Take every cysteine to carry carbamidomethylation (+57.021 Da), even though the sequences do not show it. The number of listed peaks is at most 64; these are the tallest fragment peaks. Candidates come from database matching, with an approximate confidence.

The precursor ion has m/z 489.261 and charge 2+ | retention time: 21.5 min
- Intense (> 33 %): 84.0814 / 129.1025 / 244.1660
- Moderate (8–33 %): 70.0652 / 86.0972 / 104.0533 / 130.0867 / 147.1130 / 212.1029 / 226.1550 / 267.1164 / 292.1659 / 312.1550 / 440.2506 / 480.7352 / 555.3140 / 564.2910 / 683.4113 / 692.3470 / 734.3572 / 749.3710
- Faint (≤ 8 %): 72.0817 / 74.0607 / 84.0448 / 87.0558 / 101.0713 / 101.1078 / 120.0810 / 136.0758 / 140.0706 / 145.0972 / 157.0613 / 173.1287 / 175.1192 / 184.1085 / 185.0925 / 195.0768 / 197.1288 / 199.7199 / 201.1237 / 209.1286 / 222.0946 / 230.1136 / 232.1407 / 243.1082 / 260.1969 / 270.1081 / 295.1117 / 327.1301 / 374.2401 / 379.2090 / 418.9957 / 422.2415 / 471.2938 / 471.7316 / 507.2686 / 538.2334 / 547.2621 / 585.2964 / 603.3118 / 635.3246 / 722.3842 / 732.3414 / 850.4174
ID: MYKPVDPK
Probability correct: 0.95
Modifications: none
Molecular formula: C45H72N10O12S
Calculated monoisotopic mass: 976.5052 Da
Share of listed intensity explained: 66%
Measured neutral mass: 976.507 Da
What each peak is: 147.1130 y1; 244.1660 y2; 555.3140 y5; 683.4113 y6; 295.1117 b2; 734.3572 b6; 129.1025 y1-H2O; 130.0867 y1-NH3; 226.1550 y2-H2O; 440.2506 y4-H2O; 267.1164 a2; 312.1550 internal-PVD; 70.0652 imm P; 72.0817 imm V; 84.0814 imm K-NH3; 101.1078 imm K; 104.0533 imm M; 136.0758 imm Y
Another precursor seems to contribute: QTGGAGQFGR, 2+, precursor 489.74. Ions: 175.1192 y1; 230.1136 b2; 232.1407 y2; 379.2090 y3; 507.2686 y4; 564.2910 y5; 635.3246 y6; 692.3470 y7; 749.3710 y8; 850.4174 y9

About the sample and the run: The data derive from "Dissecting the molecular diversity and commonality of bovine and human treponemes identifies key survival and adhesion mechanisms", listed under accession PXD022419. The sample: organism: Treponema phagedenis; material: cell pellet. The digest was prepared with trypsin. Spectra from Q Exactive.